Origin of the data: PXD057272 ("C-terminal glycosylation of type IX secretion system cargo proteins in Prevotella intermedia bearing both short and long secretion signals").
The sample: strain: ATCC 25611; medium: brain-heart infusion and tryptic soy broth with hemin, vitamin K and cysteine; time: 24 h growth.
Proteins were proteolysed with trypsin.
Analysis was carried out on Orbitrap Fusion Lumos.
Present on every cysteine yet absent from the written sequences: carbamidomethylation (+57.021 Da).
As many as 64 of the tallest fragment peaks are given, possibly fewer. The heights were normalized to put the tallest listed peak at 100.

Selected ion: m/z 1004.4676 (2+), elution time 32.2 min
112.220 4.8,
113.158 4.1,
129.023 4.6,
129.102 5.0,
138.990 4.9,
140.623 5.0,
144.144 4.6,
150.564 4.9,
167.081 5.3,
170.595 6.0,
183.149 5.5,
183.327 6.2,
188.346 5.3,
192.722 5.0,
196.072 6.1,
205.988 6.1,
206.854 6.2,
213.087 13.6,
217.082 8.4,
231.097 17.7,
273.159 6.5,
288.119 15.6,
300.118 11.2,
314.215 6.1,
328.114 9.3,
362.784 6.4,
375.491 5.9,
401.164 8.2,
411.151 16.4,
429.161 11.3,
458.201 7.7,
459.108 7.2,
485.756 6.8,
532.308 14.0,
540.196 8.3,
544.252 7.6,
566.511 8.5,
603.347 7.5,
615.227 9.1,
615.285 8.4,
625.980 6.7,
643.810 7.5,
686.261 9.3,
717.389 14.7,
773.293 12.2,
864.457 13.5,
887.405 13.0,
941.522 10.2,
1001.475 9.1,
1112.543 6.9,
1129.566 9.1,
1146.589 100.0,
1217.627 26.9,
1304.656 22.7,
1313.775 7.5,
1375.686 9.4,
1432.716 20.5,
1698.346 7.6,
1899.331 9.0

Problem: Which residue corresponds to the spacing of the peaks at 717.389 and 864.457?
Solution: Spacing 147.068 -> phenylalanine (F), residue mass 147.068.

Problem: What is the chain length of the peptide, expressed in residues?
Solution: The peptide is 20 residues long.

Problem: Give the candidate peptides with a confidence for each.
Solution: ESETEGASAPANFNASNAIK (almost certain, 99%)

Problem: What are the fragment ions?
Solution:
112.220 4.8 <?>,
113.158 4.1 <?>,
129.023 4.6 <?>,
129.102 5.0 <y1-H2O>,
138.990 4.9 <?>,
140.623 5.0 <?>,
144.144 4.6 <?>,
150.564 4.9 <?>,
167.081 5.3 <?>,
170.595 6.0 <?>,
183.149 5.5 <?>,
183.327 6.2 <?>,
188.346 5.3 <?>,
192.722 5.0 <?>,
196.072 6.1 <?>,
205.988 6.1 <?>,
206.854 6.2 <?>,
213.087 13.6 <internal ET-H2O>,
217.082 8.4 <b2>,
231.097 17.7 <internal ET>,
273.159 6.5 <?>,
288.119 15.6 <internal TEG>,
300.118 11.2 <?>,
314.215 6.1 <?>,
328.114 9.3 <b3-H2O>,
362.784 6.4 <?>,
375.491 5.9 <?>,
401.164 8.2 <?>,
411.151 16.4 <?>,
429.161 11.3 <b4-H2O>,
458.201 7.7 <?>,
459.108 7.2 <?>,
485.756 6.8 <?>,
532.308 14.0 <y5>,
540.196 8.3 <?>,
544.252 7.6 <internal PANFN>,
566.511 8.5 <?>,
603.347 7.5 <y6>,
615.227 9.1 <b6-H2O>,
615.285 8.4 <internal PANFNA>,
625.980 6.7 <?>,
643.810 7.5 <?>,
686.261 9.3 <b7-H2O>,
717.389 14.7 <y7>,
773.293 12.2 <b8-H2O>,
864.457 13.5 <y8>,
887.405 13.0 <?>,
941.522 10.2 <?>,
1001.475 9.1 <?>,
1112.543 6.9 <?>,
1129.566 9.1 <y11-NH3>,
1146.589 100.0 <y11>,
1217.627 26.9 <y12>,
1304.656 22.7 <y13>,
1313.775 7.5 <?>,
1375.686 9.4 <y14>,
1432.716 20.5 <y15>,
1698.346 7.6 <?>,
1899.331 9.0 <?>

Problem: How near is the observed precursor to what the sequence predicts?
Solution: The theoretical value, m/z 1004.4663, yields a relative error of +1.3 ppm.

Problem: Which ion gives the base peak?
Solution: Identity of m/z 1146.589: y11 - the last 11 residues (PANFNASNAIK), charge 1+.